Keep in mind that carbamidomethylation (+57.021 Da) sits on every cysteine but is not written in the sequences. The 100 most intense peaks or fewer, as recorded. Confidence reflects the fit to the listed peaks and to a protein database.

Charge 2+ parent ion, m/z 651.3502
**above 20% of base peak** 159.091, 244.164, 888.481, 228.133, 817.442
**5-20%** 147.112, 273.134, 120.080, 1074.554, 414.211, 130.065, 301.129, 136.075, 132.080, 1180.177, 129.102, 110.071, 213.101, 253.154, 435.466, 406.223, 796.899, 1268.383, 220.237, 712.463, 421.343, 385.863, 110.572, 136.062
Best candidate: INWAELMSLPK (confidence 99%)
Mods: none | Elemental formula: C60H96N14O16S | Calculated mass: 1300.6849 Da | Explained intensity: 66% | Termini: one end was not made by the enzyme | Order taken from the database: I1-N2, E5-L9
Marked peaks: y1-H2O (129.10), y1 (147.11), imm W (159.09), b2 (228.13), y2 (244.16), internal NW-CO (273.13), internal NW (301.13), b3 (414.21), y7 (817.44), y8 (888.48), y9 (1074.55)

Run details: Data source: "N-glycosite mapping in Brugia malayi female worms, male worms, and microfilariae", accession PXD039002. The sample derives from Brugia malayi. The sample: material: whole worms; time: adult female; treatment: PNGase F deglycosylation in 18O water; extract: total tryptic peptides (no enrichment). The peptides result from digestion with trypsin. Precursors were fragmented using HCD; instrument: Q Exactive.